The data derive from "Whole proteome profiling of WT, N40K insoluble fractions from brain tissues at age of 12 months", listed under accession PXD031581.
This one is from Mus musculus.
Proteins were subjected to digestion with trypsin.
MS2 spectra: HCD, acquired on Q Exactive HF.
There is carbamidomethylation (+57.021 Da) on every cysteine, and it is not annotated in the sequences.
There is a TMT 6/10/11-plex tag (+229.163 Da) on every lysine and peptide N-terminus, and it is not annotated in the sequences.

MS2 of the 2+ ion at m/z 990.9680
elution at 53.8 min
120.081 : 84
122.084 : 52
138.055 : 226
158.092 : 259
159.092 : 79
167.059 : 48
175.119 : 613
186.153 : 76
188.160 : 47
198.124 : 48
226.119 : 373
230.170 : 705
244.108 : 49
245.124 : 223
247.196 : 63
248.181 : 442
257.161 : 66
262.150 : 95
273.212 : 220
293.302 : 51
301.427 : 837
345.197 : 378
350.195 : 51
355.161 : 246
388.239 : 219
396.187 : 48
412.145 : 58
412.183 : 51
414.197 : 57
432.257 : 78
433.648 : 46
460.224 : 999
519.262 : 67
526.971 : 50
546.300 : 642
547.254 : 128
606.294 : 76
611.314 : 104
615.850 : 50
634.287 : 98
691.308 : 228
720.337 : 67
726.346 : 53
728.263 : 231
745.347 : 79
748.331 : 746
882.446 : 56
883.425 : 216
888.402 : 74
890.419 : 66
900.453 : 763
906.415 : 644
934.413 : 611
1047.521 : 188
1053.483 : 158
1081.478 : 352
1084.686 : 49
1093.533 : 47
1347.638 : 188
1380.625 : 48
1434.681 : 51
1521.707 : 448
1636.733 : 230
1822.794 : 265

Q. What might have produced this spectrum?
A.
#1 DDSSGGWFPQEGGGISR	very high, 99%

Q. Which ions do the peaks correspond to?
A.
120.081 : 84 [F immonium]
122.084 : 52 [n/a]
138.055 : 226 [n/a]
158.092 : 259 [y1-NH3]
159.092 : 79 [W immonium]
167.059 : 48 [n/a]
175.119 : 613 [y1]
186.153 : 76 [n/a]
188.160 : 47 [n/a]
198.124 : 48 [int PQ-CO]
226.119 : 373 [int PQ]
230.170 : 705 [intact tag]
244.108 : 49 [int GW]
245.124 : 223 [y2-NH3]
247.196 : 63 [n/a]
248.181 : 442 [n/a]
257.161 : 66 [n/a]
262.150 : 95 [y2]
273.212 : 220 [n/a]
293.302 : 51 [n/a]
301.427 : 837 [n/a]
345.197 : 378 [b1]
350.195 : 51 [n/a]
355.161 : 246 [int PQE]
388.239 : 219 [n/a]
396.187 : 48 [n/a]
412.145 : 58 [n/a]
412.183 : 51 [int PQEG]
414.197 : 57 [n/a]
432.257 : 78 [y4]
433.648 : 46 [n/a]
460.224 : 999 [b2]
519.262 : 67 [a3]
526.971 : 50 [n/a]
546.300 : 642 [y6]
547.254 : 128 [b3]
606.294 : 76 [a4]
611.314 : 104 [n/a]
615.850 : 50 [n/a]
634.287 : 98 [b4]
691.308 : 228 [b5]
720.337 : 67 [a6]
726.346 : 53 [n/a]
728.263 : 231 [n/a]
745.347 : 79 [n/a]
748.331 : 746 [b6]
882.446 : 56 [y9-H2O]
883.425 : 216 [y9-NH3]
888.402 : 74 [n/a]
890.419 : 66 [n/a]
900.453 : 763 [y9]
906.415 : 644 [a7]
934.413 : 611 [b7]
1047.521 : 188 [y10]
1053.483 : 158 [a8]
1081.478 : 352 [b8]
1084.686 : 49 [n/a]
1093.533 : 47 [n/a]
1347.638 : 188 [y13]
1380.625 : 48 [n/a]
1434.681 : 51 [y14]
1521.707 : 448 [y15]
1636.733 : 230 [y16]
1822.794 : 265 [n/a]

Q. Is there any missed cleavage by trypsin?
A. It has none.

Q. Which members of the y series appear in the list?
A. y1, y2, y4, y6, y9, y10, y13, y14, y15 and y16.